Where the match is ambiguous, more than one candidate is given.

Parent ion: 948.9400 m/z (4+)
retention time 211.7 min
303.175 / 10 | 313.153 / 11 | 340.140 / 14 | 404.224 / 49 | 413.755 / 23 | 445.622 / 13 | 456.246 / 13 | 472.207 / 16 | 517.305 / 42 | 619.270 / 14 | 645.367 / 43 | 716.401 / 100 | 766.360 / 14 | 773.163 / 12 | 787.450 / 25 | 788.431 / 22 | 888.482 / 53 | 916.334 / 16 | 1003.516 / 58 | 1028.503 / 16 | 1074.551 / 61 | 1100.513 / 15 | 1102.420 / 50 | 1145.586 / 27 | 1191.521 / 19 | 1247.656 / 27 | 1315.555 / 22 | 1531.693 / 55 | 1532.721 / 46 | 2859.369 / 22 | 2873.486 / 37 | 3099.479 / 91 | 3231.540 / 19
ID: [+43.0058]-YDQSAYDGKDYIALNEDLRSWTAADTAAQITQR, probable, 90%
Mods: carbamylation on the N-terminus | Elemental formula: C163H246N46O59 | Precursor error: -9.3 ppm | Share of listed intensity explained: 44% | Bonds covered: 10 of 32 | Protein: HLA class I histocompatibility antigen, C alpha chain (HLA-C, P10321) | Neutral mass: 3791.731 Da | Residues the ladder does not order: Y1-T22, Q32-R33
Fragment ions: 303.175 = y2, 404.224 = y3, 517.305 = y4, 645.367 = y5, 716.401 = y6, 787.450 = y7, 888.482 = y8, 1003.516 = y9, 1074.551 = y10, 1145.586 = y11

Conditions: The analysed material came from Homo sapiens. Experimental condition: material: eutopic endometrial stromal cells; method: SILAC spike-in standard, Q Exactive LC-MS/MS. Peptide fragmentation: HCD.